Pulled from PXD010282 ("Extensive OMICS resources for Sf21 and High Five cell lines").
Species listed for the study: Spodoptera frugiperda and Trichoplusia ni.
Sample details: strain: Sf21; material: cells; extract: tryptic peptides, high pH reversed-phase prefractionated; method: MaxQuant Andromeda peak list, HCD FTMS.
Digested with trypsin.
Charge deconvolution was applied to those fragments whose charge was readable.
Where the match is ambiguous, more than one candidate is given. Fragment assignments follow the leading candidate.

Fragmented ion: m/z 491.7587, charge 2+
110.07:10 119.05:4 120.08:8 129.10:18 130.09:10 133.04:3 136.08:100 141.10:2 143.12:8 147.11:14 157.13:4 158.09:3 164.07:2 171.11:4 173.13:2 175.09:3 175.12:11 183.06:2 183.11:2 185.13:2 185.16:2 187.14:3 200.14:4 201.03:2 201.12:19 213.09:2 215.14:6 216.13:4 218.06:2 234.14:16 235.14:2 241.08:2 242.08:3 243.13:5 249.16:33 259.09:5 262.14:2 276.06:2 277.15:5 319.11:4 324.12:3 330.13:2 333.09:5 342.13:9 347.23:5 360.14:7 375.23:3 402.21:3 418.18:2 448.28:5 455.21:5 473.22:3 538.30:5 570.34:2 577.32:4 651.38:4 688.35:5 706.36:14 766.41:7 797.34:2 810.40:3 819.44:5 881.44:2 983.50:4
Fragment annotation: y1 = 147.11, y2 = 234.14, y3 = 347.23, y4 = 448.28, y5 = 577.32, y6 = 706.36, y7 = 819.44, b2 = 277.15, y1-H2O = 129.10, y1-NH3 = 130.09, y2-H2O = 216.13, y6-H2O = 688.35, a2 = 249.16, internal IS-CO = 173.13, internal IS-H2O = 183.11, internal TI-CO = 187.14, internal IS = 201.12, internal TI = 215.14, internal EE-H2O = 241.08, internal LE = 243.13, internal EE = 259.09, internal EET-H2O = 342.13, internal EET = 360.14, internal LEET = 473.22, immonium Y = 136.08
Best candidate: YLEETISK (tentative, 50%); alternatively YLEETLSK (tentative, 50%)
The sequence fits with Ile and with Leu.
Measured neutral mass: 981.503 Da